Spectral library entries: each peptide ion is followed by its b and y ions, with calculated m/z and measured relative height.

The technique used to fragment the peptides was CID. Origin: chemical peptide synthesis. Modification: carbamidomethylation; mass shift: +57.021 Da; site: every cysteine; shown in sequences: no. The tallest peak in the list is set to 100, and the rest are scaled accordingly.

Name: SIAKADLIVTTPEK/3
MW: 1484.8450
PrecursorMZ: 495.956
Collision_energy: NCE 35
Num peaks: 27
200.631 2 b4^2+
201.123 7 b2
288.155 4 y5^2+
337.690 57 y6^2+
350.205 6 b7^2+
373.208 11 y3
394.232 12 y7^2+
400.255 6 b4
406.747 59 b8^2+
450.774 2 y8^2+
456.282 51 b9^2+
471.293 1 b5
474.256 25 y4
506.806 8 b10^2+
508.287 2 y9^2+
557.329 6 b11^2+
575.304 75 y5
586.320 2 b6
605.856 2 b12^2+
607.853 1 y11^2+
643.372 48 y12^2+
670.377 10 b13^2+
674.372 100 y6
699.404 69 b7
787.456 2 y7
812.488 61 b8
911.556 5 b9

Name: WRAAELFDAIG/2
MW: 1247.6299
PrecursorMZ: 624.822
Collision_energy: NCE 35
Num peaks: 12
189.123 2 y2
343.188 2 b2
485.262 2 b4
495.246 5 b8^2+
522.256 6 y5
530.764 56 b9^2+
587.306 100 b10^2+
614.305 2 b5
727.389 5 b6
874.457 8 b7
989.484 4 b8
1060.521 36 b9